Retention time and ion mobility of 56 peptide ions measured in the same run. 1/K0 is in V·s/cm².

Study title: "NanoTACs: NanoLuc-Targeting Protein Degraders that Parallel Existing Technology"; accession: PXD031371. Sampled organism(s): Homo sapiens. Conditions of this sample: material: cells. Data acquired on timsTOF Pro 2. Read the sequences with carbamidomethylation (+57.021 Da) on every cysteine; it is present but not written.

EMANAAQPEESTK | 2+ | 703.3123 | 34.5 min | 0.938
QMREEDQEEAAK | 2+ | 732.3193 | 11.7 min | 0.980
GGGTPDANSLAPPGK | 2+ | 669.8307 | 46.5 min | 0.909
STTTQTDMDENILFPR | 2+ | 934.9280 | 84.5 min | 1.084
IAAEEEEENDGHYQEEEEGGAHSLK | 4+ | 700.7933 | 47.7 min | 0.919
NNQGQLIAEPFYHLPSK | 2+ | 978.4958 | 81.3 min | 1.137
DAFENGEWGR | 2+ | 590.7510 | 60.1 min | 0.889
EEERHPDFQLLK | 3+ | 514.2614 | 54.5 min | 0.755
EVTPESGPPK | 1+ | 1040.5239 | 34.2 min | 1.415
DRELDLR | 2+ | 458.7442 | 37.7 min | 0.786
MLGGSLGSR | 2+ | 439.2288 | 38.2 min | 0.761
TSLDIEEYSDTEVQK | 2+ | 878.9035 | 71.4 min | 1.055
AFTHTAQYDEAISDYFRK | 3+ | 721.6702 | 77.1 min | 0.937
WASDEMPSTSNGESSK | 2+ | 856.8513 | 49.5 min | 1.005
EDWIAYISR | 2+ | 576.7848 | 90.9 min | 0.866
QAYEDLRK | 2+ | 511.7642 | 14.7 min | 0.810
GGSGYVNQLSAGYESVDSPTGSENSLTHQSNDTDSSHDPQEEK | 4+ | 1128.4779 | 73.4 min | 1.076
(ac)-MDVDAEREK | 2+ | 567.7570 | 43.2 min | 0.861
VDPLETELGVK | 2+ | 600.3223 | 76.1 min | 0.886
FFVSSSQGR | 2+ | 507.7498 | 44.2 min | 0.815
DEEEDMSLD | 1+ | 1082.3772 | 62.7 min | 1.451
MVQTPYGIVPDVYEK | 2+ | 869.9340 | 89.2 min | 1.057
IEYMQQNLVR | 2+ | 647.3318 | 63.0 min | 0.917
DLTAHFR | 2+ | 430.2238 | 42.9 min | 0.771
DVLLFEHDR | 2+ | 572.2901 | 63.6 min | 0.889
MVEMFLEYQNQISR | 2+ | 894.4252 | 93.1 min | 1.083
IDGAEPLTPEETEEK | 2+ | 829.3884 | 55.9 min | 1.014
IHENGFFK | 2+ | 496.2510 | 41.2 min | 0.814
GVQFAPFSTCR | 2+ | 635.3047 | 71.7 min | 0.906
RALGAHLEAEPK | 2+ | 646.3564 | 34.5 min | 0.953
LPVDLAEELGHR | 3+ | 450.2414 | 75.9 min | 0.756
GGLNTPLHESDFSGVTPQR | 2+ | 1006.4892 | 69.4 min | 1.120
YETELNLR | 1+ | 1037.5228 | 54.4 min | 1.399
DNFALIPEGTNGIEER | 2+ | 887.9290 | 88.6 min | 1.051
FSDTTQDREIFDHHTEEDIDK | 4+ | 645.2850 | 57.6 min | 0.870
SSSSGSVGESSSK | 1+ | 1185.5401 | 11.1 min | 1.506
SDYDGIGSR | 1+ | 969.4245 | 38.5 min | 1.358
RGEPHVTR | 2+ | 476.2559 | 11.0 min | 0.761
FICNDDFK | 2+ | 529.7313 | 52.2 min | 0.851
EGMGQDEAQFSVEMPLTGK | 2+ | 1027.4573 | 90.6 min | 1.131
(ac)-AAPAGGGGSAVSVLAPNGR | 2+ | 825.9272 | 75.3 min | 1.130
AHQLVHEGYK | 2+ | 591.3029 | 12.3 min | 0.860
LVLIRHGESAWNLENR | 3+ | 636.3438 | 67.7 min | 0.829
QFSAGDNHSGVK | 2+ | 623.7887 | 13.1 min | 0.889
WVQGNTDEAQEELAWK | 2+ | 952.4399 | 77.4 min | 1.104
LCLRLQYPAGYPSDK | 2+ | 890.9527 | 65.1 min | 1.080
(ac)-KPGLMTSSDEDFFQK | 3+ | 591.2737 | 90.7 min | 0.768
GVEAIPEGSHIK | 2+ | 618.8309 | 43.1 min | 0.933
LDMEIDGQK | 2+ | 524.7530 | 52.9 min | 0.812
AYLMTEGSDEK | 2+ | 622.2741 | 46.1 min | 0.905
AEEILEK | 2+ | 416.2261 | 36.6 min | 0.749
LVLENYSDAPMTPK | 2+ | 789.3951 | 74.1 min | 1.040
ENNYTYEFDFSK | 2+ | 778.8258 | 79.4 min | 1.012
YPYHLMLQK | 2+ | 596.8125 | 58.0 min | 0.905
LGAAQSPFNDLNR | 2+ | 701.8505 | 66.9 min | 0.923
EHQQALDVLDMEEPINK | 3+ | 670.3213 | 81.8 min | 0.834